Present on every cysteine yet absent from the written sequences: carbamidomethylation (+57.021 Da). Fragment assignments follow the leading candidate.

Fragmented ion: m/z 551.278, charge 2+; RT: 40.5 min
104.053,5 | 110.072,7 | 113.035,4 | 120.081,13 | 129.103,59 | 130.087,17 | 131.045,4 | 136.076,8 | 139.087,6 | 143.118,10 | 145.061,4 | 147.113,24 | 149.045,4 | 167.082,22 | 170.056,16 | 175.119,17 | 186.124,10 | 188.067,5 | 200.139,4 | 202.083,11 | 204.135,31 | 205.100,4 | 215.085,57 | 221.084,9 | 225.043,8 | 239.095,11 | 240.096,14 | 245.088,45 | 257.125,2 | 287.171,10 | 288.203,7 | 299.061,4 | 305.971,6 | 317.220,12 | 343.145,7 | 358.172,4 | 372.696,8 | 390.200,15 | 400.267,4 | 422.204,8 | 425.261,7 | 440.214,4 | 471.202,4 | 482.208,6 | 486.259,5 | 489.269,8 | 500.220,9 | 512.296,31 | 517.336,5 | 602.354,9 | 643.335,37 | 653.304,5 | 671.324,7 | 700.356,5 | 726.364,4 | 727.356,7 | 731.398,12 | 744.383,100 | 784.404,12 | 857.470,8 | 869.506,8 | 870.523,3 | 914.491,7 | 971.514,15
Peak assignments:
175.119: y1
288.203: y2
425.261: y3
512.296: y4
643.335: y5
744.383: y6
372.696: y6++
857.470: y7
914.491: y8
971.514: y9
486.259: y9++
131.045: b1
188.067: b2
245.088: b3
358.172: b4
727.356: y6-NH3
170.056: b2-H2O
104.053: M immonium
110.072: H immonium
Possible identities:
- [+43.0058]-SGGITMSHLR (prob. 0.90)
Modifications: carbamylation on the N-terminus; Chemical formula: C44H76N16O15S; Monoisotopic mass: 1100.5397 Da; Intensity explained: 40%; Source protein: Pyruvate:ferredoxin oxidoreductase (pfo, Q183B6); Species: Clostridioides difficile; Neutral mass: 1100.541 Da; Residues whose order the peaks leave open: none

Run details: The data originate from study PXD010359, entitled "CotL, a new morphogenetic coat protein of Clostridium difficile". Sample from Clostridioides difficile 630. Recorded for this sample: strain: 630; material: spores; extract: total spore proteins, urea 8 M. Protease: trypsin. MS/MS on Q Exactive HF, fragmentation by HCD.